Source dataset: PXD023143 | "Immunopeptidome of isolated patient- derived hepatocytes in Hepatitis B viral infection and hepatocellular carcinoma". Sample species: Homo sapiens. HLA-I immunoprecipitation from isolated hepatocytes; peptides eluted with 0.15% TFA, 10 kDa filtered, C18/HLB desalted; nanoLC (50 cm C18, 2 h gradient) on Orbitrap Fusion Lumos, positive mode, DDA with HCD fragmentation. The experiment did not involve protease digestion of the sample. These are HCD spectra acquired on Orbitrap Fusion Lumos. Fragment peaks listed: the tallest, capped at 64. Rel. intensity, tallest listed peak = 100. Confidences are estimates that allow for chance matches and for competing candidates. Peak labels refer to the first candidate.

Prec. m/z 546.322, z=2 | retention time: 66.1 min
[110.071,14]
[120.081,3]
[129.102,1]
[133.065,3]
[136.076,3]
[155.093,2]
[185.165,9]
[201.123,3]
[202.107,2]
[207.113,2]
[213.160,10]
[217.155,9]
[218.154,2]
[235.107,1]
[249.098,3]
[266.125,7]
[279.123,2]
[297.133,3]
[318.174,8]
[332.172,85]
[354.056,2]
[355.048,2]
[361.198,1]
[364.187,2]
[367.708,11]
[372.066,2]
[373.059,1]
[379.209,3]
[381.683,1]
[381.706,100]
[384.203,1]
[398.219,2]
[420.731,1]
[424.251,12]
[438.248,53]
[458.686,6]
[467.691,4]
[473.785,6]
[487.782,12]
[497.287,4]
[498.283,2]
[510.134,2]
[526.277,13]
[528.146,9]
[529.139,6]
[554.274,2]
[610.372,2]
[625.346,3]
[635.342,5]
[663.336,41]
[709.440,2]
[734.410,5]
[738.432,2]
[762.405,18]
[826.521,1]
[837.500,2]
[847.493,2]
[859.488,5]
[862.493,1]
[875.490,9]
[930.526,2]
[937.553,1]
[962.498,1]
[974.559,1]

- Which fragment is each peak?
  110.071: Imm-H | 120.081: Imm-F | 185.165: internal VL-CO | 213.160: internal VL | 217.155: y2 | 249.098: b2-NH3 | 266.125: b2 | 332.172: b5²⁺ | 361.198: b3-H2O | 379.209: b3 | 381.706: b6²⁺ | 384.203: internal FHV | 398.219: internal IFH | 438.248: b7²⁺ | 487.782: b8²⁺ | 497.287: internal IFHV | 498.283: a4 | 526.277: b4 | 635.342: a5 | 663.336: b5 | 734.410: a6 | 762.405: b6 | 826.521: y7 | 847.493: a7 | 875.490: b7 | 937.553: y8-NH3 | 974.559: b8

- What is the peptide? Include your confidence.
  HQIFHVLVV (0.99)

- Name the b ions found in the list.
  b2, b3, b4, b5, b6, b7 and b8.